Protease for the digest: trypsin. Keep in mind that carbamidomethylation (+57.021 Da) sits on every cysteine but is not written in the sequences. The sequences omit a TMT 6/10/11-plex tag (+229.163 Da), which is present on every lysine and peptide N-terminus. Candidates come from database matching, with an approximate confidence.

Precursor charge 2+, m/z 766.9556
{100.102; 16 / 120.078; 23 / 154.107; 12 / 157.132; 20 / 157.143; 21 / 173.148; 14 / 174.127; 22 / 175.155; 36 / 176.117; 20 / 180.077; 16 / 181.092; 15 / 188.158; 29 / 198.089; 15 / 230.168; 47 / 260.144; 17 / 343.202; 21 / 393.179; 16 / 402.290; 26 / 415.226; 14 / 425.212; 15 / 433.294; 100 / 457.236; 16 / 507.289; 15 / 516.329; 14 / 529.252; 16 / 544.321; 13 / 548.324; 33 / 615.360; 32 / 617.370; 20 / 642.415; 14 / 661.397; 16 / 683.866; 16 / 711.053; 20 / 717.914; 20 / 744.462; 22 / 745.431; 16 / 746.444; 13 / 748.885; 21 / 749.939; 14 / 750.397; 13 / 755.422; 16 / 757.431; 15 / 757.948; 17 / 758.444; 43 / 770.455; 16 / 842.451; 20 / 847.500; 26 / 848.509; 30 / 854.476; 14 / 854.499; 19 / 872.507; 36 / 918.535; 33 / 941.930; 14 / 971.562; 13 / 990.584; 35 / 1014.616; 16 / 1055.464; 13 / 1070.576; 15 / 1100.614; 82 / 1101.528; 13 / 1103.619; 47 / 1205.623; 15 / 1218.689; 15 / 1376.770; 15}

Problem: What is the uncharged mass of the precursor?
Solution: Evaluating 2 × (m/z − 1.00728) gives 1531.897 Da.

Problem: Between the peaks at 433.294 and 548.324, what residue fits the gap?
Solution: The distance between the peaks is 115.030, which fits the residue mass of aspartate (D), 115.027.

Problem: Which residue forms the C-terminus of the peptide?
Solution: K, lysine.

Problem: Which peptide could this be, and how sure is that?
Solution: SINAASVIDGK [very high, 99%]

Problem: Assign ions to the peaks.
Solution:
| m/z | ion |
|---|---|
| 230.168 | tag ion |
| 402.290 | a2 |
| 433.294 | y2 |
| 516.329 | a3 |
| 544.321 | b3 |
| 548.324 | y3 |
| 615.360 | b4 |
| 661.397 | y4 |
| 755.422 | b6-18 |
| 757.948 | p-18^2 |
| 758.444 | p-17^2 |
| 847.500 | y6 |
| 854.499 | b7-18 |
| 872.507 | b7 |
| 918.535 | y7 |
| 971.562 | y8-18 |
| 1100.614 | b9 |
| 1103.619 | y9 |

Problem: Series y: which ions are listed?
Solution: y2, y3, y4, y6, y7 and y9.

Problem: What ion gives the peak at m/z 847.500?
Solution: Identity of m/z 847.500: y6 - the last 6 residues (SVIDGK), charge 1+.